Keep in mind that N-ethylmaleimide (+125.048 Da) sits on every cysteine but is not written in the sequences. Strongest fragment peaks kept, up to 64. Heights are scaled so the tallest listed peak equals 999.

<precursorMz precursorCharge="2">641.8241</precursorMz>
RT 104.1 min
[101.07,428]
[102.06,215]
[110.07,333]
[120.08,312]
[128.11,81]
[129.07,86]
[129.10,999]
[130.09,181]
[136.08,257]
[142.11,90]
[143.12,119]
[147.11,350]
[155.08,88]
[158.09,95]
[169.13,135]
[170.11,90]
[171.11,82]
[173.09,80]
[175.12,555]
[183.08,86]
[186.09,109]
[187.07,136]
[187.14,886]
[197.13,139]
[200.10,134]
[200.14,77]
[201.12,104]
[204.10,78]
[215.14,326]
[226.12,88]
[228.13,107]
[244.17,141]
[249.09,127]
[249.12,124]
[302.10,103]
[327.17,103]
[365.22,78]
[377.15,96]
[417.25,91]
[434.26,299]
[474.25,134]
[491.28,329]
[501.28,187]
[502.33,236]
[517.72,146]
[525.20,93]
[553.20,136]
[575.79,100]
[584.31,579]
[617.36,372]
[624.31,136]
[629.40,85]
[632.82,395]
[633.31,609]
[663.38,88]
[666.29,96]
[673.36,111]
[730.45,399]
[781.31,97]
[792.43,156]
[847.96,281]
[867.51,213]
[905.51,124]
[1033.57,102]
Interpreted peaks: 175.12 is y1; 502.33 is y4; 617.36 is y5; 730.45 is y6; 867.51 is y7; 434.26 is y7++; 491.28 is y8++; 584.31 is y10++; 302.10 is b3; 553.20 is b5; 666.29 is b6; 781.31 is b7; 158.09 is y1-NH3; 575.79 is y10-NH3++; 525.20 is a5; 632.82 is parent-H2O++; 633.31 is parent-NH3++; 102.06 is imm. E; 110.07 is imm. H
First choice: DGENHLDTLLR
Confidence in the match: 99%
Modified residues: none
Chemical formula: C53H87N17O20
Mass error: +1.8 ppm
Bonds covered: 7 of 10
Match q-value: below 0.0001

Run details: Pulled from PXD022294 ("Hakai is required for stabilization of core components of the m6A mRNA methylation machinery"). The sample analysed here came from Drosophila melanogaster. Conditions of this sample: strain: S2R+; material: cells; genotype: control knockdown (lacZ dsRNA). Digestion: trypsin. Instrument: Q Exactive Plus, HCD.